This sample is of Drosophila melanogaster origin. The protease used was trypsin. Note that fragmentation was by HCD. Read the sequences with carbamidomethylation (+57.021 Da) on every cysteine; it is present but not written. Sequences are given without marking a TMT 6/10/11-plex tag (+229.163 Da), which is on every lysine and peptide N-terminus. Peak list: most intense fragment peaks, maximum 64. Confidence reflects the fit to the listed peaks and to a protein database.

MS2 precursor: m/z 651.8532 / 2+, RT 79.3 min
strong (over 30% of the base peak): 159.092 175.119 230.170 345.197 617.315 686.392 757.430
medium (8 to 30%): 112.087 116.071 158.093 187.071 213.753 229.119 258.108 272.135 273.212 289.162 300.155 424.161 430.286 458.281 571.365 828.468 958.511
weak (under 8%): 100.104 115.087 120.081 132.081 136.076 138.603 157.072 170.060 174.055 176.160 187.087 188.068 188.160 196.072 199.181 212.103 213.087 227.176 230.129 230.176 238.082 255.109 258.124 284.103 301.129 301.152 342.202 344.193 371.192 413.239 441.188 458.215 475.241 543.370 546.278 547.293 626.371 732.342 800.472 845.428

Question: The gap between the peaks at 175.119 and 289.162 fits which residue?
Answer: Subtraction gives 114.043, which matches the residue mass of asparagine (N) (114.043).

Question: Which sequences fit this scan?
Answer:
1. DLIDAAWNR	99%

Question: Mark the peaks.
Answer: 175.12: y1, 289.16: y2, 475.24: y3, 546.28: y4, 617.32: y5, 732.34: y6, 845.43: y7, 958.51: y8, 345.20: b1, 458.28: b2, 571.37: b3, 686.39: b4, 757.43: b5, 828.47: b6, 158.09: y1-NH3, 272.14: y2-NH3, 458.22: y3-NH3, 430.29: a2, 543.37: a3, 800.47: a6, 187.07: internal DA, 199.18: internal LI-CO, 227.18: internal LI, 229.12: internal ID, 230.13: internal AW-CO, 258.11: internal DAA, 258.12: internal AW, 300.16: internal IDA, 301.13: internal WN, 342.20: internal LID, 371.19: internal IDAA, 413.24: internal LIDA, 112.09: R-NH3 immonium, 159.09: W immonium, 230.17: cleaved tag

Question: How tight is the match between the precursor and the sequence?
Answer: The m/z should be 651.8538 in theory, so the error is -1.0 ppm.